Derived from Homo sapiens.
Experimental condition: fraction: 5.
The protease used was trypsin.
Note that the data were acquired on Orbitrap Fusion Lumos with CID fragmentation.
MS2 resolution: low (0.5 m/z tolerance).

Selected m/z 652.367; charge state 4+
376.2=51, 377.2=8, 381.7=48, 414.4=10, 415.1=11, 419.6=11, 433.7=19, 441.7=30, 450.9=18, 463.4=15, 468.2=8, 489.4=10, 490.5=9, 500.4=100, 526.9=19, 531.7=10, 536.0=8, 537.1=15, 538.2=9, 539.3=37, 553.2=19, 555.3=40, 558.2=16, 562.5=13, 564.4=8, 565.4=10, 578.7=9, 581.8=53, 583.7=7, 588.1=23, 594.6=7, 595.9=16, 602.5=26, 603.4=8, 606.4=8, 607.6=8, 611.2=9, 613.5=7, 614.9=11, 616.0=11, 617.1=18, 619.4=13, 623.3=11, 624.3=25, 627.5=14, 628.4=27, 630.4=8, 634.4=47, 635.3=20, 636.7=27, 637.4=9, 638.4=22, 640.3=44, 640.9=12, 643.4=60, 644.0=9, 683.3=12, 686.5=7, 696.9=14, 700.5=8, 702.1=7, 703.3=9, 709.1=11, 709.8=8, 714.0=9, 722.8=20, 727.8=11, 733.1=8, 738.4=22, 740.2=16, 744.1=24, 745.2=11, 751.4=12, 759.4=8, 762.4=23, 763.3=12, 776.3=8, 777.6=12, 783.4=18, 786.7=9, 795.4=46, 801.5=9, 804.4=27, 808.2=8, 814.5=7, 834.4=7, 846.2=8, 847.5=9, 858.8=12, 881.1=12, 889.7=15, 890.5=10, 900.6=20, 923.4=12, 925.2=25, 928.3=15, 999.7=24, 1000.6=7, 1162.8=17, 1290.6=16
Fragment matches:
mz,ion
376.2,y(1)
463.4,y(2)
564.4,y(3)
762.4,y(5)
381.7,y(5)++
722.8,y(11)++
804.4,y(12)++
700.5,b(4)
801.5,b(5)
900.6,b(6)
999.7,b(7)
500.4,b(7)++
1162.8,b(8)
581.8,b(8)++
1290.6,b(9)
377.2,y(1) M+1
763.3,y(5) M+1
1000.6,b(7) M+1
ID: (tmt)-LFPITVVYQPQEAEPTTSK(tmt) (99%)
Modifications: a TMT 6/10/11-plex tag on the N-terminus and a TMT 6/10/11-plex tag on K19
Theoretical neutral mass: 2605.4409 Da
Explained intensity: 27%
Backbone bonds with an ion: 10 of 18